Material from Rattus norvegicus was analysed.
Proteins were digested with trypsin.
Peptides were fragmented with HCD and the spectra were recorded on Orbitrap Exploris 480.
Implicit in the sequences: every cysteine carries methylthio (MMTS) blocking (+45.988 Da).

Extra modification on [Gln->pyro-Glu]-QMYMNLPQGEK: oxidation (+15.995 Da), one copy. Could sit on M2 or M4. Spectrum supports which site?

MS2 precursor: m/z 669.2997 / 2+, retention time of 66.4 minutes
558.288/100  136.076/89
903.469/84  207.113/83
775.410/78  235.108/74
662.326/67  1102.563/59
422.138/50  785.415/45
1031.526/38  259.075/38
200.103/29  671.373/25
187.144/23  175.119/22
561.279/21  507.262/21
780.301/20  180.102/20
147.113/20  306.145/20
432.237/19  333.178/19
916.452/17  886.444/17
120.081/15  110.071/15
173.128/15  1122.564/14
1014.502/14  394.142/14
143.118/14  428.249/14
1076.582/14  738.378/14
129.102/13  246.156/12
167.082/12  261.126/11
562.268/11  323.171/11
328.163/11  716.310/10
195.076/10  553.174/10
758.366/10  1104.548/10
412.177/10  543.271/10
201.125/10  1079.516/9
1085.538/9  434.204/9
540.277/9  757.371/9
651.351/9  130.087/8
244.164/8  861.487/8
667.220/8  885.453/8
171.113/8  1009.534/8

Position of the modification: M2. Written out: [Gln->pyro-Glu]-QM[Oxidation]YMNLPQGEK. The assignment to M2 agrees with b2 at 259.075, b3 at 422.138 and y8 at 916.452, while the assignment to M4 does not.

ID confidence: secure, 99%
Annotated peaks: 129.102 [y1-H2O], 130.087 [y1-NH3], 136.076 [Y immonium], 147.113 [y1], 195.076 [b2-CH4SO], 259.075 [b2], 333.178 [y3], 394.142 [a3], 422.138 [b3], 540.277 [y5-H2O], 553.174 [b4], 558.288 [y5], 667.220 [b5], 671.373 [y6], 716.310 [b6-CH4SO], 780.301 [b6], 785.415 [y7], 916.452 [y8], 1079.516 [y9]